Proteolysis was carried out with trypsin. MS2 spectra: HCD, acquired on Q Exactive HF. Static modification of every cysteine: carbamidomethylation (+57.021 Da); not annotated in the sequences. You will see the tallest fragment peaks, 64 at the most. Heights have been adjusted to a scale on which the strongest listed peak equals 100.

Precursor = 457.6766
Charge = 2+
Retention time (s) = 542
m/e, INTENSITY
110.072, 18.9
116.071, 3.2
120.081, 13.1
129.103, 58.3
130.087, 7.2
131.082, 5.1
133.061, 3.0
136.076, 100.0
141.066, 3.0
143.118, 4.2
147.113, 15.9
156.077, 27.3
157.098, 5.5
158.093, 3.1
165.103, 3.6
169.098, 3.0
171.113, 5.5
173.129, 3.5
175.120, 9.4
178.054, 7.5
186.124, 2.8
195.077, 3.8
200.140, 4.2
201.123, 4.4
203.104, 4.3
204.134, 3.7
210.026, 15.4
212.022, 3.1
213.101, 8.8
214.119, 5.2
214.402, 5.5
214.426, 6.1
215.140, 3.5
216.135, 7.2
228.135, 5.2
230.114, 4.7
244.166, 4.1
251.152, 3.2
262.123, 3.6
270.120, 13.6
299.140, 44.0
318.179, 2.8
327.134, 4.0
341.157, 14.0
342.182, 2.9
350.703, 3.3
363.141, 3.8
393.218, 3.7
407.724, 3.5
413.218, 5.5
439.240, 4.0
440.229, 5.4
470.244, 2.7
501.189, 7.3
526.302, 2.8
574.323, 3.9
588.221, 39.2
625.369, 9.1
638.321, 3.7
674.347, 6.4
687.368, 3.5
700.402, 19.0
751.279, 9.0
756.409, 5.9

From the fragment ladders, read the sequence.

For precursor m/z 457.6766 and charge 2+: neutral mass 913.339 Da.

y ions, from the C-terminus, starting at water plus a proton (19.018):
y1 156.077: +137.059 = H
y2 213.101: +57.024 = G
y3 270.120: +57.019 = G
y4 341.157: +71.037 = A
y5 501.189: +160.032 = C(+57.02)
y6 588.221: +87.032 = S
y7 751.279: +163.058 = Y
Beyond the last y ion, up to the whole peptide (MH+): 163.07 = Y

Matched to YYSCAGGH, 913.339 Da calc.

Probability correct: 0.99
Explained peaks: 110.072 is imm(H) | 136.076 is imm(Y) | 156.077 is y1 | 213.101 is y2 | 270.120 is y3 | 299.140 is a2 | 327.134 is b2 | 341.157 is y4 | 501.189 is y5 | 588.221 is y6 | 751.279 is y7